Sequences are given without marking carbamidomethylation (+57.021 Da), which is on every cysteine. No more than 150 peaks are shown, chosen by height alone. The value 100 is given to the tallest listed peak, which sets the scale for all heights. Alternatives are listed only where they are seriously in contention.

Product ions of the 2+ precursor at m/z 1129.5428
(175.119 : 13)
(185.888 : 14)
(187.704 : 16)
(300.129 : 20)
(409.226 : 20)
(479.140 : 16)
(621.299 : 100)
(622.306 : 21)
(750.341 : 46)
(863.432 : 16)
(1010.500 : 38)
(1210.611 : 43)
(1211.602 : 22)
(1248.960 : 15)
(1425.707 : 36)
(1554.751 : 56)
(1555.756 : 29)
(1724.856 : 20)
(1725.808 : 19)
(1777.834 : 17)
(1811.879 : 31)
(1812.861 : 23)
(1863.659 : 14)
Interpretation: GQNFSGIESQSLFIEPDFSR - 99%
Modified residues: none; Elemental formula: C100H148N26O34; Calculated monoisotopic mass: 2257.0651 Da; Precursor error: +2.6 ppm; Intensity explained: 76%; Bonds covered: 12 of 19; Order not fixed by the main ion series: G1-N3, G6-I7, S9-Q10, S11-L12, P16-D17, F18-S19
Marked peaks: y1 175.119, b3 300.129, y3 409.226, y5 621.299, y5 M+1 622.306, y6 750.341, y7 863.432, y8 1010.500, y10 1210.611, y12 1425.707, y13 1554.751, y13 M+1 1555.756, y15 1724.856, y16 1811.879

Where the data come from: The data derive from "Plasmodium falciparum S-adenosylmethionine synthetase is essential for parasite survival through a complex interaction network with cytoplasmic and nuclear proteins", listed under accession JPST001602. Sample details: organism: Plasmodium falciparum; strain: NF54; extract: streptavidin pull-down of biotinylated proteins; method: nanoLC-MS/MS Orbitrap Exploris 480 DDA positive mode. Digest: trypsin. Frag. method: HCD.